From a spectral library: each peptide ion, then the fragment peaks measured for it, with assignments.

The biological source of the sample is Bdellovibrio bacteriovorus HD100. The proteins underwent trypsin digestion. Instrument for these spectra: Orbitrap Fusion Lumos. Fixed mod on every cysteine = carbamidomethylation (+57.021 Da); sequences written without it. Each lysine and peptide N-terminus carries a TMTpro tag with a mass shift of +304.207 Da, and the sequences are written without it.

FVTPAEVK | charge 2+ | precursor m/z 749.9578
217.335 4
226.821 79
230.170 19
232.140 5
232.176 6
233.180 9
243.375 4
245.128 4
294.694 5
305.214 33 whole tag
317.082 4
336.213 4
348.256 8
356.186 5
363.237 4
376.251 19
388.286 12
424.289 11 a1
431.230 6
433.235 5
433.271 15
442.276 9
449.387 4
451.320 40 y1
452.283 33 b1
453.249 5
491.292 5
504.307 6
528.258 5
540.311 4
550.386 13 y2
551.351 28 b2
575.326 7
576.332 9
583.304 7
587.346 4
588.380 8
605.355 6
606.359 6
633.711 4
637.341 19
652.399 39 b3
662.359 6
663.364 10
671.416 7
679.429 8 y3
711.364 14
730.430 4
736.401 10
738.398 8
740.901 6
768.379 4
820.488 7 b5
834.476 5
836.472 8
839.432 7
847.518 51 y5
893.482 11
922.505 8
923.497 8
924.498 9
948.569 24 y6
949.536 12 b6
994.513 5
995.523 13
1006.562 5
1044.048 7
1047.631 10 y7
1048.598 7 b7
1066.554 6
1073.519 7
1122.576 7
1123.577 27
1156.077 8
1194.619 13
1200.108 4
1266.653 7
1267.656 7
1269.667 14
1320.661 11
1336.686 12
1337.676 82
1339.683 100
1343.692 72
Probability: 0.99

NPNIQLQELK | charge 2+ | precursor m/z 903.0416
212.102 8 internal PN
226.814 17
226.830 14
230.170 13
233.180 7
242.149 3 internal IQ
262.975 2
288.201 10
297.190 2
305.213 20 whole tag
325.186 9 internal PNI
371.191 2 internal LQE
388.288 4
391.261 15 a1
418.253 4
419.257 100 b1
451.319 44 y1
453.244 9 internal PNIQ
490.753 2
492.789 2
499.248 3 internal QLQE
516.312 4 b2
564.403 25 y2
566.330 5 internal PNIQL
583.357 2
602.357 4 a3
629.358 2
630.352 30 b3
631.341 4
675.435 4 y3-18
693.445 25 y3
693.916 6 y9^2
715.441 11 a4
743.435 30 b4
745.527 2
773.453 3
804.478 6 y4-17
821.504 26 y4
823.428 6
854.461 5 b5-17
871.493 31 b5
886.015 5
894.037 6 parent-18^2
894.529 25 parent-17^2
934.587 30 y5
936.517 4
984.578 20 b6
1044.635 5 y6-18
1045.627 9 y6-17
1062.646 26 y6
1095.603 2 b7-17
1112.631 13 b7
1155.867 2
1175.732 9 y7
1185.726 2
1213.680 3 a8
1224.659 4 b8-17
1225.686 5
1228.697 3
1231.705 4
1241.679 18 b8
1289.778 4 y8
1354.754 11 b9
1369.790 4 y9-17
1386.614 2
1386.823 48 y9
1500.866 7
1572.906 4
1575.909 6
1626.909 8
1628.937 5
1643.939 31
1649.958 23
Probability: 0.99

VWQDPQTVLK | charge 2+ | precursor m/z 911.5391
218.180 10
226.815 100
226.831 48
230.170 11
241.433 8
282.815 8
295.728 9
298.999 7
305.214 17 whole tag
376.288 24 a1
388.286 8
397.165 8
404.282 60 b1
451.320 37 y1
474.697 8
511.674 8
548.377 12
564.404 23 y2
590.361 15 b2
718.420 17 b3
745.431 15
764.517 11 y4
768.458 10
768.966 15
833.447 82 b4
941.033 23
989.631 73 y6
1058.556 9 b6
1155.902 14
1241.686 11
1371.753 9 b9
1418.805 15 y9
1433.242 9
1468.030 10
1511.855 10
1663.946 9
1664.957 14
1666.944 16
Probability: 0.99